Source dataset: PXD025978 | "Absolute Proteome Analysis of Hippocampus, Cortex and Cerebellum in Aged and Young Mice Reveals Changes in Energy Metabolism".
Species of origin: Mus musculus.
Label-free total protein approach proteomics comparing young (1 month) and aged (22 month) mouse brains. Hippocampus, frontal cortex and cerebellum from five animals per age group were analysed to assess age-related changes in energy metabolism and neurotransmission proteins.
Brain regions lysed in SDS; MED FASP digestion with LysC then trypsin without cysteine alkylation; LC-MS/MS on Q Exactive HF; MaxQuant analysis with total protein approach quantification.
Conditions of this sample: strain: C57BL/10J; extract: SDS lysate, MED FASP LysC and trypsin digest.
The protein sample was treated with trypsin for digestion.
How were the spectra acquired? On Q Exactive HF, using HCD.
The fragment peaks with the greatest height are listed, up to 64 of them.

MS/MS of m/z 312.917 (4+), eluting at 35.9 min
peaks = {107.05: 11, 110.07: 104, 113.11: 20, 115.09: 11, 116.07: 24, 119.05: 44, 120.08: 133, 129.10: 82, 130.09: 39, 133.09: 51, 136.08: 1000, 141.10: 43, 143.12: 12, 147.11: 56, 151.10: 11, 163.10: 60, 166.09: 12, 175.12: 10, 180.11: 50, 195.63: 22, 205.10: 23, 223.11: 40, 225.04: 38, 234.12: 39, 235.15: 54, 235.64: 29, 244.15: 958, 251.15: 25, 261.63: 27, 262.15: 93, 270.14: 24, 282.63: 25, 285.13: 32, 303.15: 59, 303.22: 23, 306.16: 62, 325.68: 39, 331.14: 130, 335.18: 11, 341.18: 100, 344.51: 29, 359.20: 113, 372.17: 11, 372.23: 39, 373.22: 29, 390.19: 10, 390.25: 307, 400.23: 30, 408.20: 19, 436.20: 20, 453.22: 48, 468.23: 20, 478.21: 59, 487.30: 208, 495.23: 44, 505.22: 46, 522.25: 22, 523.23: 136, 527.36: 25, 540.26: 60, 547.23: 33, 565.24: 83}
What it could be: {"NIHFSYPSRK": 0.99}
Mods: none | Chemical formula: C57H85N17O15 | Calculated monoisotopic mass: 1247.6411 Da | Share of listed intensity explained: 68% | Cleavages seen: 6 of 9 | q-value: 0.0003 | From protein: ATP-dependent translocase ABCB1 (Abcb1a, P21447) | Position in protein: 392-401 | Species: Mus musculus | Neutral mass: 1247.639 Da | Order not shown by the fragments: N1-I2, H3-S5
Fragment ions:
147.11 → y1
303.22 → y2
390.25 → y3
195.63 → y3^2
487.30 → y4
244.15 → y4^2
163.10 → y4^3
325.68 → y5^2
341.18 → y8^3
129.10 → y1-18
130.09 → y1-17
372.23 → y3-18
373.22 → y3-17
235.15 → y4-18^2
235.64 → y4-17^2
495.23 → b4-17
251.15 → internal IH
285.13 → internal HF
372.17 → internal HFS
110.07 → Imm-H
120.08 → Imm-F
136.08 → Imm-Y